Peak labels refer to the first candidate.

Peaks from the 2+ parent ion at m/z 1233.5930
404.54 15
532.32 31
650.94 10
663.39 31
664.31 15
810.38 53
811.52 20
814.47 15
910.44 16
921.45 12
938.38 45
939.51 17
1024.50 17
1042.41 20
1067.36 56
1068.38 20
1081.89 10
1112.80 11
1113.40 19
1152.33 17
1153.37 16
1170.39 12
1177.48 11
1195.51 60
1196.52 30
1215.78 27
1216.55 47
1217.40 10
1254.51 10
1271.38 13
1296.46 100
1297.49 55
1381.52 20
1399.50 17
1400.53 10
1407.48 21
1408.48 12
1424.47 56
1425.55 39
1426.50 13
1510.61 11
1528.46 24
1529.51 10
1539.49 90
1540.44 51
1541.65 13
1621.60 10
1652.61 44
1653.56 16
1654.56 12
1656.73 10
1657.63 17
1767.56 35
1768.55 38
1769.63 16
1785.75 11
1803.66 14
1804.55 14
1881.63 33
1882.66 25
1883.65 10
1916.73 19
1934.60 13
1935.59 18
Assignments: 532.32 [y5], 663.39 [y6 +M], 810.38 [y7 +F], 938.38 [y8 +Q], 1067.36 [y9 +E], 1195.51 [y10 +Q], 1296.46 [y11 +T], 1424.47 [y12 +Q], 1539.49 [y13 +D], 1652.61 [y14 +L], 1767.56 [y15 +D], 1881.63 [y16 +N], 1112.80 [y19(2+) +TIE], 814.47 [b7], 1042.41 [b9 +LD], 1170.39 [b10 +Q], 1271.38 [b11 +T], 1399.50 [b12 +Q], 1528.46 [b13 +E], 1656.73 [b14 +Q], 1803.66 [b15 +F], 1934.60 [b16 +M], 921.45 [y8-NH3], 1407.48 [y12-NH3], 910.44 [b8-NH3], 1024.50 [b9-H2O], 1152.33 [b10-H2O], 1254.51 [b11-NH3], 1381.52 [b12-H2O], 1510.61 [b13-H2O], 1785.75 [b15-H2O], 1916.73 [b16-H2O], 1177.48 [y10-H2O or y20(2+)], 664.31 [y6 iso1], 811.52 [y7 iso1], 939.51 [y8 iso1], 1068.38 [y9 iso1], 1196.52 [y10 iso1], 1297.49 [y11 iso1], 1400.53 [b12 iso1], 1408.48 [y12-NH3 iso1], 1425.55 [y12 iso1], 1529.51 [b13 iso1], 1540.44 [y13 iso1], 1653.56 [y14 iso1], 1768.55 [y15 iso1], 1804.55 [b15 iso1], 1882.66 [y16 iso1], 1935.59 [b16 iso1]
Best candidate: IQTIENDLDQTQEQFMQVSAK - confident, 99%
PTMs: none; Chemical formula: C104H168N28O39S; Bonds covered: 13 of 20; Neutral mass: 2465.171 Da; Stretches of unproven order: I1-Q2, T3-E5, Q17-K21

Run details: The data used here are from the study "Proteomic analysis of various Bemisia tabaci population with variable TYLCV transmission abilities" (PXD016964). The biological source of the sample is Bemisia tabaci. Sample details: material: whole adult insects; medium: cotton seedlings. Enzyme used for proteolysis: trypsin. Measured on LTQ Orbitrap Velos. Fragment masses are of low resolution, good to about 0.5 m/z.